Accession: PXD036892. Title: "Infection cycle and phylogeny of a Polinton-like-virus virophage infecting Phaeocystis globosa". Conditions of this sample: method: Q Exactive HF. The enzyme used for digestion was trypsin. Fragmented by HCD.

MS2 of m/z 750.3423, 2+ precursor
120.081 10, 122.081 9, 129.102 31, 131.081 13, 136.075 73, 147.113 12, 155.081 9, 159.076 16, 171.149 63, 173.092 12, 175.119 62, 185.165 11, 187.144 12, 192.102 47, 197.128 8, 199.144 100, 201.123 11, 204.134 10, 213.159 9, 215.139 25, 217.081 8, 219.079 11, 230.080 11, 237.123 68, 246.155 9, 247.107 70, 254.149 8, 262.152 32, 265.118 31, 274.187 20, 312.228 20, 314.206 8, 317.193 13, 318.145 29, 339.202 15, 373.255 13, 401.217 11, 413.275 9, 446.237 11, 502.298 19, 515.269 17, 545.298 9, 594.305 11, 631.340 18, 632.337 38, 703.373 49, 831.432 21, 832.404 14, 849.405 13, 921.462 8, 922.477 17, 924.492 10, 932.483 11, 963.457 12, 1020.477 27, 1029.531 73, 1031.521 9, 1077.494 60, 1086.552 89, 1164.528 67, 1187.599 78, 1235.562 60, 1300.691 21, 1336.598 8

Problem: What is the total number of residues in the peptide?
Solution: Peptide length = 13 residues.

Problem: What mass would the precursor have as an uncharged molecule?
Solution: Applying (m/z − 1.00728) × 2 yields 1498.670 Da.

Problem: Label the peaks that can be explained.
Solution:
175.119	y1
274.187	y2
373.255	y3
502.298	y4
631.340	y5
849.405	y6
963.457	y7
1020.477	y8
1077.494	y9
1164.528	y10
1235.562	y11
265.118	b2
247.107	b2-H2O
318.145	b3-H2O
237.123	a2
136.075	imm Y

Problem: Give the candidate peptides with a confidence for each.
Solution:
- YTASGGNW[Dioxidation]EEVVR, 90%

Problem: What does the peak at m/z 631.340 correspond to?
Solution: m/z 631.340 = y5; the last 5 residues (EEVVR), charge 1+.

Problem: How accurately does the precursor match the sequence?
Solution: The calculated value is m/z 750.3417, and the resulting error is +0.8 ppm.

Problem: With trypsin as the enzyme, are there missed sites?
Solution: No missed cleavages.